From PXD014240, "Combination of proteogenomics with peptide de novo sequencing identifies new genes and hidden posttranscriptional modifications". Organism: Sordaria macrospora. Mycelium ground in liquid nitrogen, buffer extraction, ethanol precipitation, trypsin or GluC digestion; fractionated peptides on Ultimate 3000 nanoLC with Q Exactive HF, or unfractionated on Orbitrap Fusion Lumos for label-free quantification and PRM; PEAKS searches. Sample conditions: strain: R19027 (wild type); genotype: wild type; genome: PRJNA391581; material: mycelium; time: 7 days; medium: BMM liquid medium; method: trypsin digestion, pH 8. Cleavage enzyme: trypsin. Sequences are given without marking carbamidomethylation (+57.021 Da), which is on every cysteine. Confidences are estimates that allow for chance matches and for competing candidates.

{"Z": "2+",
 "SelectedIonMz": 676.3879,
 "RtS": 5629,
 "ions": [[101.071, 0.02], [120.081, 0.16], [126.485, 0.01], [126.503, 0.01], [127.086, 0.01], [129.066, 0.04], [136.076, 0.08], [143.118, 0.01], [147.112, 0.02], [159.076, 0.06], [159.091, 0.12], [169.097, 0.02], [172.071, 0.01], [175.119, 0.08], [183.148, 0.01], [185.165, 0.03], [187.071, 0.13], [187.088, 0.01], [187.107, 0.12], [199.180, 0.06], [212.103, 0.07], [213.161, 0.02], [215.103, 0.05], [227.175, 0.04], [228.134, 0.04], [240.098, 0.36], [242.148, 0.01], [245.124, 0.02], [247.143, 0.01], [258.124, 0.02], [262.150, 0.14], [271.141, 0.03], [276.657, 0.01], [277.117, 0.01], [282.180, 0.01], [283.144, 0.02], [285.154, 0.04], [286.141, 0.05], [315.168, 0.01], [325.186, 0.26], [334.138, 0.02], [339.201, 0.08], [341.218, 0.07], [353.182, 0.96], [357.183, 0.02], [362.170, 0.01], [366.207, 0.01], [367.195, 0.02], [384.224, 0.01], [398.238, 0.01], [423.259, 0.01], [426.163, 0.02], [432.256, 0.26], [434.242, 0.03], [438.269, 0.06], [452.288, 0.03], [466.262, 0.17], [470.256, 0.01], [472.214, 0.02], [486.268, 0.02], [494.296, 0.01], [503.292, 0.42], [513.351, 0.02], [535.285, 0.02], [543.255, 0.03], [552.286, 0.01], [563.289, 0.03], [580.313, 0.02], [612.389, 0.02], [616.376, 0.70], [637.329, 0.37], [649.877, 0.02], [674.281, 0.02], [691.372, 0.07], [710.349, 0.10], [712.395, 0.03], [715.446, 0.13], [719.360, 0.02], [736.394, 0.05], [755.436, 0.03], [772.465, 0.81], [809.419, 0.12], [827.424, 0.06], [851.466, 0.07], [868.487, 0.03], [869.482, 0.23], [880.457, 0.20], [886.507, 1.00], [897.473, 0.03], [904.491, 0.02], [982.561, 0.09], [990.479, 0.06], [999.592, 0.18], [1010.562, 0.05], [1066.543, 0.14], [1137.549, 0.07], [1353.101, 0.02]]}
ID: [-17.0265]-QQLLNGVIAGLSR
Estimated confidence: near certain, 99%
Modifications: cyclisation to pyroglutamate on the N-terminus
Elemental formula: C59H102N18O18
Precursor error: -0.5 ppm
Bonds covered: 10 of 12
From protein: Tr-type G domain-containing protein (SMACR_07367, A0A8S8ZKA0)
Position in protein: 655-667
Taxon: Sordaria macrospora
Stretches of unproven order: Q1-Q2, G10-L11
Explained peaks:
imm Q: 101.07
int AG: 129.07
int NG: 172.07
y1: 175.12
int VI-CO: 185.17
int LL-CO: 199.18
a2: 212.10
int VI: 213.16
int LL: 227.18
int LN: 228.13
b2: 240.10
int QL: 242.15
y2-NH3: 245.12
y2: 262.15
int NGV: 271.14
int LNG: 285.15
a3: 325.19
int LLN: 341.22
b3: 353.18
int LNGV: 384.22
int LLNG: 398.24
y4: 432.26
a4: 438.27
b4: 466.26
y5-NH3: 486.27
y5: 503.29
b5: 580.31
y6: 616.38
b6: 637.33
y7: 715.45
b7: 736.39
y8-NH3: 755.44
y8: 772.47
y9-NH3: 869.48
y9: 886.51
y10-NH3: 982.56
y10: 999.59